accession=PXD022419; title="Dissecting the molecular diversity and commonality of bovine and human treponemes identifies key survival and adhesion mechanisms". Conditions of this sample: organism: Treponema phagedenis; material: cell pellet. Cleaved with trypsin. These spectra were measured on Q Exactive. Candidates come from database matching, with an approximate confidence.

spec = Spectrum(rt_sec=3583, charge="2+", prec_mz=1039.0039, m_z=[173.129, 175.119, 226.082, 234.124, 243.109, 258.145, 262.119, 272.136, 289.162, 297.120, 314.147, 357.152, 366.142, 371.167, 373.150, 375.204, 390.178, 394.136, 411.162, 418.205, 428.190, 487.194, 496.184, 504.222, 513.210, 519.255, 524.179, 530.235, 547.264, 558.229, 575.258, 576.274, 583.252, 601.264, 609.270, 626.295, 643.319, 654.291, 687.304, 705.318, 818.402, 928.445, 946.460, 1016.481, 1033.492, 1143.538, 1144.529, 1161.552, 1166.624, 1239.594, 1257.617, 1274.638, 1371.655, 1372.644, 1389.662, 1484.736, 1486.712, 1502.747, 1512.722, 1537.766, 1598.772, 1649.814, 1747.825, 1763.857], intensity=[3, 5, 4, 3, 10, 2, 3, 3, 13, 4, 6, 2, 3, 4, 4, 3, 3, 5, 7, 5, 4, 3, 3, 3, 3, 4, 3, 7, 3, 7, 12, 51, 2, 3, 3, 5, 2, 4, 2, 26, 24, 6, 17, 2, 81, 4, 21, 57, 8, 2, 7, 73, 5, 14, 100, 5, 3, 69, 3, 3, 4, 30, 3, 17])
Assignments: y1 (175.12); y2 (289.16); y3 (418.21); y4 (519.26); y5 (576.27); y6 (705.32); y7 (818.40); y8 (946.46); y9 (1033.49); y10 (1161.55); y11 (1274.64); y12 (1389.66); y13 (1502.75); y14 (1649.81); y15 (1763.86); b3 (314.15); b4 (428.19); b5 (575.26); y2-NH3 (272.14); y6-H2O (687.30); y8-H2O (928.45); y10-H2O (1143.54); y10-NH3 (1144.53); y11-NH3 (1257.62); y12-H2O (1371.66); y12-NH3 (1372.64); y13-H2O (1484.74); b3-NH3 (297.12); b4-NH3 (411.16); b5-NH3 (558.23); a5 (547.26); internal NF-CO (234.12); internal NQ (243.11); internal NF (262.12); internal NQN (357.15); internal NFL (375.20); internal QNF (390.18); internal NQNF (504.22)
Peptide: ANQNFLDLQSQLEGTENR [confident]
Modifications: none
Chemical formula: C86H137N27O33
Mass error: +2.9 ppm
Explained intensity: 89%